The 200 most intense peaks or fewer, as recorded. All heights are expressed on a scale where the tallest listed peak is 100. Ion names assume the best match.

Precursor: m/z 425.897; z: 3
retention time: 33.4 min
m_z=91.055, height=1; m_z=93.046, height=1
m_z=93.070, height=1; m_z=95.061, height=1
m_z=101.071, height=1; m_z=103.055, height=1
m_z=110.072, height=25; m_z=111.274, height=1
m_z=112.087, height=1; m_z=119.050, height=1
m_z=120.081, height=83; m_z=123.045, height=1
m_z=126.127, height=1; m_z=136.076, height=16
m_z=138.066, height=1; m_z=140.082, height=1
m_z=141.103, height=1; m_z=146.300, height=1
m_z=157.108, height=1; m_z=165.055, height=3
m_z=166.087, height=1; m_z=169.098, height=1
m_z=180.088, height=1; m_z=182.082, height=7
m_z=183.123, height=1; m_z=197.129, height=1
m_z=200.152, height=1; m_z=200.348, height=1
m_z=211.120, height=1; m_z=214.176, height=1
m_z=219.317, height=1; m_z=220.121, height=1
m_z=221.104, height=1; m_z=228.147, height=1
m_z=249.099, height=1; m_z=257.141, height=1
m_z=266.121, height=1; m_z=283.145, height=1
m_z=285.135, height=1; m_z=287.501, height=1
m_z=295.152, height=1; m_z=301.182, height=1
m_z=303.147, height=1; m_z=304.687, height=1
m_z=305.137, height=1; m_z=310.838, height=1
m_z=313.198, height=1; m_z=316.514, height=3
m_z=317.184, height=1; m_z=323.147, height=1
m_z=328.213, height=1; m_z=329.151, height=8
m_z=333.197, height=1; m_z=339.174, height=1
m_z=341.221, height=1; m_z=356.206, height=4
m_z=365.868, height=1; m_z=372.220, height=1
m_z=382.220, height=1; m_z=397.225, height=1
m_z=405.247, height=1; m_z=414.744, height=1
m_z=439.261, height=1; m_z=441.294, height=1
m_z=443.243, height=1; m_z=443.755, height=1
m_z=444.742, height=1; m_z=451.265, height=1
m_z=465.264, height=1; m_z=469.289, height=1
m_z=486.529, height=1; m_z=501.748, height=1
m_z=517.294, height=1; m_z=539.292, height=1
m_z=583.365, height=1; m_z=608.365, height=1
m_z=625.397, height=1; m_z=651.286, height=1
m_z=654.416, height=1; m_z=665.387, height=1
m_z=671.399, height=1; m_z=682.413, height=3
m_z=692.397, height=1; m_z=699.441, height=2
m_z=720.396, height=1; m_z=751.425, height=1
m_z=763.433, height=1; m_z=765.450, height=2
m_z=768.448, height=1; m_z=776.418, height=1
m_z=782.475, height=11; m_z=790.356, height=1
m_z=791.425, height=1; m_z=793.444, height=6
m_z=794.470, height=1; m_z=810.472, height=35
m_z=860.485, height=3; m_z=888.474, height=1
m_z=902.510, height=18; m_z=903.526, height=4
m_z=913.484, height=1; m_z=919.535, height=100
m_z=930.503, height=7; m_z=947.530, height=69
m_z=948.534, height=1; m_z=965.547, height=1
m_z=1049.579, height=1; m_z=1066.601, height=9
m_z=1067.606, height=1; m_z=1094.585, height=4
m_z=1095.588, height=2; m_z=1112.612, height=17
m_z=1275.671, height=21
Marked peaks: y(1)+ +Y at 182.082 | y(2)+ +F at 329.151 | y(5)+ +GQH at 651.286 | b(2)+ +RA at 228.147 | b(3)+ +Q at 356.206 | b(4)+ +L at 469.289 | b(5)+ +R at 625.397 | b(5)++ at 313.198 | b(6)+ +G at 682.413 | b(7)+ +Q at 810.472 | b(8)+ +H at 947.530 | b(2)-NH3+ at 211.120 | b(3)-NH3+ at 339.174 | b(5)-NH3+ at 608.365 | b(5)-NH3++ at 304.687 | b(6)-NH3+ at 665.387 | b(6)-NH3++ at 333.197 | b(7)-NH3+ at 793.444 | b(7)-NH3++ at 397.225 | b(8)-NH3+ at 930.503 | b(8)-H2O++ at 465.264 | b(9)-NH3++ at 539.292 | a(2)+ at 200.152 | a(3)+ at 328.213 | a(4)+ at 441.294 | a(6)+ at 654.416 | a(7)+ at 782.475 | a(8)+ at 919.535 | parent+ at 1275.671 | int. HF-CO at 257.141 | int. HF at 285.135 | int. GQH at 323.147 | Q immonium at 101.071 | H immonium at 110.072 | R-NH3 immonium at 112.087 | F immonium at 120.081 | Y immonium at 136.076 | b(8)+ 13C at 948.534
Best match: RAQLRGQHFY
How sure: 0.99
PTMs: none
Elemental formula: C57H86N20O14
Calculated monoisotopic mass: 1274.6632 Da
Bonds covered: 8 of 9
Protein: Thyroid receptor-interacting protein 6 (TRIP6, Q15654)
Protein's organism: Homo sapiens
Residues whose order the peaks leave open: R1-A2

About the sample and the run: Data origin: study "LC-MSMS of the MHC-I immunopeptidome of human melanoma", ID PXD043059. Organism: Homo sapiens. Sample conditions: extract: MHC class I immunoprecipitated peptides. These are peptides measured without any protease digest. Instrument: orbitrap.